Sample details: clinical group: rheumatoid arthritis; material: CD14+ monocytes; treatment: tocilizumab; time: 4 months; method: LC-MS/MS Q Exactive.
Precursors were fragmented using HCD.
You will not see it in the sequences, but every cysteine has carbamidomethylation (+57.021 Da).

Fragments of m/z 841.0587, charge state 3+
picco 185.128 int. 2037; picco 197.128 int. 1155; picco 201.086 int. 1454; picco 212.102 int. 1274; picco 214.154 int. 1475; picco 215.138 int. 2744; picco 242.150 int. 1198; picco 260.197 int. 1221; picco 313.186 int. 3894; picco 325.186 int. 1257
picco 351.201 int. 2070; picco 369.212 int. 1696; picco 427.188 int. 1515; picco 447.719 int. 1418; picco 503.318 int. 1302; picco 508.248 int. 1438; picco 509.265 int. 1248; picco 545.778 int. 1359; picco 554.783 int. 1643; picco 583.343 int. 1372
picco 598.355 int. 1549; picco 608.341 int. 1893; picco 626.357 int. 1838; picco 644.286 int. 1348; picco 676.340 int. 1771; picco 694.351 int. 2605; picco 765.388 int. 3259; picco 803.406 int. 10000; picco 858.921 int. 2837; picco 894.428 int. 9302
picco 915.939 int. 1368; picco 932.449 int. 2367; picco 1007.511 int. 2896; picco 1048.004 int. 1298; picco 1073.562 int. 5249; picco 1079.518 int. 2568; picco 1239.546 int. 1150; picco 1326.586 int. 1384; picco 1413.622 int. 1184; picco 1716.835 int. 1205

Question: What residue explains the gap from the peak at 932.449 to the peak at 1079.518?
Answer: It works out to 147.069, which fits phenylalanine (F) (residue mass 147.068).

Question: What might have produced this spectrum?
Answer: HEQLSVAEITSSCFEPNSQMVK
P(correct): 0.99
Other candidates: none found

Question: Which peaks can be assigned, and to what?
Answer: y7 = 803.406, y8 = 932.449, y9 = 1079.518, y10 = 1239.546, y11 = 1326.586, y12 = 1413.622, b4 = 508.248, b6 = 694.351, b7 = 765.388, b8 = 894.428, b8++ = 447.719, b9 = 1007.511, b10++ = 554.783, b6-H2O = 676.340, b10-H2O++ = 545.778, int(IT-H2O) = 197.128, int(AE) = 201.086, int(PN) = 212.102, int(QL-CO) = 214.154, int(IT) = 215.138, int(QL) = 242.150

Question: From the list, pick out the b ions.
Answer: b4, b6, b7, b8, b9 and b10.

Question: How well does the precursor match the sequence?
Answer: From the calculated m/z, 841.0614, an error of -3.3 ppm follows.

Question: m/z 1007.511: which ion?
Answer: The m/z 1007.511 peak is b9, meaning the first 9 residues (HEQLSVAEI), charge 1+.

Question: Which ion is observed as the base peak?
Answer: The ion y7 gives the peak at m/z 803.406; it corresponds to the last 7 residues (PNSQMVK), charge 1+.